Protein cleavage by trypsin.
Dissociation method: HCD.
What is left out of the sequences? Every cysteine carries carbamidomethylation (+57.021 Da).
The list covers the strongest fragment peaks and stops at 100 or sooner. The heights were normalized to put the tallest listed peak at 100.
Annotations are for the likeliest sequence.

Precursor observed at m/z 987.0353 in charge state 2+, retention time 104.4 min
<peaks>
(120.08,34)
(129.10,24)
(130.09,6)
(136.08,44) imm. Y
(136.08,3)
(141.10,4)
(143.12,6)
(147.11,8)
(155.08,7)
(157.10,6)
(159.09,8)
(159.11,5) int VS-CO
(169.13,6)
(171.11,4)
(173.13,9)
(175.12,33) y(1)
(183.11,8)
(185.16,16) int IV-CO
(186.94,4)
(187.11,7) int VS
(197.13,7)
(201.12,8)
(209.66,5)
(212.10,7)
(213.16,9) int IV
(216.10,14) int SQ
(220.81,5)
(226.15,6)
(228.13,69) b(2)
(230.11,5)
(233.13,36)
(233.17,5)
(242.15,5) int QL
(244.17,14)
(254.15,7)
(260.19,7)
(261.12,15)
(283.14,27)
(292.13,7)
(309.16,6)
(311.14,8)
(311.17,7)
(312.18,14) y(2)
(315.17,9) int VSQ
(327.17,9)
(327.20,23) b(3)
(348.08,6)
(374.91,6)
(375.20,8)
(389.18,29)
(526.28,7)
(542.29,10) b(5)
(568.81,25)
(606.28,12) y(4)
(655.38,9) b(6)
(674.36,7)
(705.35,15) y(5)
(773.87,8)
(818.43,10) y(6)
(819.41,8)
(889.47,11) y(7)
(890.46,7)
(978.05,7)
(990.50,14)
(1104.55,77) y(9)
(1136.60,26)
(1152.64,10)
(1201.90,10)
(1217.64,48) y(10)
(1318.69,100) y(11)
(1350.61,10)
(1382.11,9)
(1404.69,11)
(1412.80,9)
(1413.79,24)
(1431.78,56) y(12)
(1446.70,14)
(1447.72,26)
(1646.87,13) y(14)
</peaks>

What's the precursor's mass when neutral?
1972.056 Da. Working: subtract the proton mass 1.00728 from the m/z, then multiply by 2.

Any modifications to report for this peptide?
No, none to report.

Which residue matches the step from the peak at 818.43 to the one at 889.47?
The gap amounts to 71.04; the matching residue is alanine (A) at residue mass 71.04.

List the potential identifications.
LNVSQLTINTAIVYMHR - very strong, 99%

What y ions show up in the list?
y1, y2, y4, y5, y6, y7, y9, y10, y11, y12 and y14.

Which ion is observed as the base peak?
m/z 1318.69 = y(11); the last 11 residues (TINTAIVYMHR), charge 1+.

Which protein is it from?
Cyclin-T1 (CCNT1, O60563), residues 52 to 68; number of other genes with the same peptide: 1.